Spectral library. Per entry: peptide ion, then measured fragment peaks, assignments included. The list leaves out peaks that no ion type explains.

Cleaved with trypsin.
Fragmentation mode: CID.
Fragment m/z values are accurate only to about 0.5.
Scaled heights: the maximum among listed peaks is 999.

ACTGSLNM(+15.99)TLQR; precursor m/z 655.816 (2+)
303.0	225	y2
416.1	160	y3
515.0	278	b6-H2O
517.2	373	y4
533.1	189	b6
568.9	999	y10++
620.3	209	y11++
629.1	152	b7-H2O
646.5	959	precursor-H2O++
664.2	201	y5
778.2	918	y6
779.2	357	y6 iso1
891.3	226	y7
978.3	494	y8
990.3	202	b10-H2O
1136.3	181	b11 or y10
Match confidence: confident

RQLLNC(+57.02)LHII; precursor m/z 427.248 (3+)
256.2	994	b4++
313.2	615	b5++
328.1	515	y5++
382.0	415	y3
385.3	999	y6++
393.3	884	b6++
398.1	883	b3
399.1	307	b3 iso1
449.6	207	b7++
495.2	595	y4
511.2	479	b4
512.1	217	b4 iso1
655.2	649	y5
752.2	215	y6-NH3
769.3	716	y6
770.3	390	y6 iso1
Match confidence: confident